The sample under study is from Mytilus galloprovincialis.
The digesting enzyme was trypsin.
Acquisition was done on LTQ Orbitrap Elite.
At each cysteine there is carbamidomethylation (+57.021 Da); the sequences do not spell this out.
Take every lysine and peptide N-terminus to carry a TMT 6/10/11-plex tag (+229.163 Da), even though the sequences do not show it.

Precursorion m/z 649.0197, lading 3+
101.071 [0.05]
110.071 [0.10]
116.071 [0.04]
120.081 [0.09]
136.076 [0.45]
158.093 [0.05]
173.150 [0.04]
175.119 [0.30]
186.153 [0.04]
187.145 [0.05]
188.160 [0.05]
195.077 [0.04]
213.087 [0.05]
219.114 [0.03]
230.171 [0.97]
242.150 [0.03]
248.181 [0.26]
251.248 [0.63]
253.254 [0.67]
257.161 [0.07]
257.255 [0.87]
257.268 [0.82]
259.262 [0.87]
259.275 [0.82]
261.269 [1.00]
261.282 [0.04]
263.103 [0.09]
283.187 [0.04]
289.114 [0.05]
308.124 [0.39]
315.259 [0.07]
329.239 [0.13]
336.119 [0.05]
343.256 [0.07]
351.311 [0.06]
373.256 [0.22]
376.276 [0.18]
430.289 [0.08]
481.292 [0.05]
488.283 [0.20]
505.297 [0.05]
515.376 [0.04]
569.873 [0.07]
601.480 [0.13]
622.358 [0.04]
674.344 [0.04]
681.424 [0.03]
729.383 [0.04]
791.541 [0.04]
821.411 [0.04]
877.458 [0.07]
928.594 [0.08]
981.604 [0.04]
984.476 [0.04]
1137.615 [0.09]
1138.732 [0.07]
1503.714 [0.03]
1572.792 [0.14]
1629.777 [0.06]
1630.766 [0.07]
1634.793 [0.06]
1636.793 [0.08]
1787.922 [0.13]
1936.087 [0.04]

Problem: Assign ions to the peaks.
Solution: 175.12 (y1); 373.26 (y3); 488.28 (y4); 674.34 (y6); 821.41 (y7); 984.48 (y8); 481.29 (b5^2); 729.38 (b9^2); 1572.79 (b10); 158.09 (y1-NH3); 257.16 (y2-NH3); 877.46 (b12-NH3^2); 120.08 (immonium F); 136.08 (immonium Y); 230.17 (intact tag)

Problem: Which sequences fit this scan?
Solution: SGKETYFADDVVR
Posterior probability: 0.99

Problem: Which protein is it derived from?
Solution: CD109 antigen (MGAL_10B009140, A0A8B6GYA0), residues 1226 to 1238.

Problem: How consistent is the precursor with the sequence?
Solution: By calculation the m/z is 649.0192, which means an error of +0.7 ppm.